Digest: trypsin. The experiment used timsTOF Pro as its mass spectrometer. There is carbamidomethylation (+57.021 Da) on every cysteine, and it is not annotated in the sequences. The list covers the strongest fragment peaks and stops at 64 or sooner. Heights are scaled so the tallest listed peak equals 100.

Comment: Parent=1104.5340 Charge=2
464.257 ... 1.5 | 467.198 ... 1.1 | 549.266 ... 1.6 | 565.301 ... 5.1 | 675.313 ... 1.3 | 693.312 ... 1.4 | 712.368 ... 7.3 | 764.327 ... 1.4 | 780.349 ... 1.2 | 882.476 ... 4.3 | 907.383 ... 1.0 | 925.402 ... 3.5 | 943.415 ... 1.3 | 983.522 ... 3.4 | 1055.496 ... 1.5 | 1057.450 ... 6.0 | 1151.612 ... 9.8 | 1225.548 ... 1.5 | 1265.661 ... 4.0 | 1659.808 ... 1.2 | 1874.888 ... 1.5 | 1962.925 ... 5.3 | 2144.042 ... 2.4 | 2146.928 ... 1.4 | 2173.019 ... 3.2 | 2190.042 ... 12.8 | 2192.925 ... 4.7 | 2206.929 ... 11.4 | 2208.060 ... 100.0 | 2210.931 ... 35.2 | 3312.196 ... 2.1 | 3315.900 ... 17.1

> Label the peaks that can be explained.
464.257	y4
565.301	y5 +T
712.368	y6 +F
882.476	y8 +GI
983.522	y9 +T
1151.612	y11 +PA
1265.661	y12 +N
1659.808	y16
1874.888	y18 +NT
549.266	b5
693.312	b7 +GS
780.349	b8 +S
943.415	b9 +Y
1057.450	b10 +N
1225.548	b12 +PA
675.313	b7-H2O
925.402	b9-H2O
2208.060	precursor
467.198	internal FTAM[+15.9949]

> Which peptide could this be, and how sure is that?
  VFSNTGSSYNPATGIFTAM[+15.9949]VK, probability 99%

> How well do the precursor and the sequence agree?
The calculated value is m/z 1104.5357, and the resulting error is -1.5 ppm.

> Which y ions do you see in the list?
y4, y5, y6, y8, y9, y11, y12, y16 and y18.

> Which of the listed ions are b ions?
b5, b7, b8, b9, b10 and b12.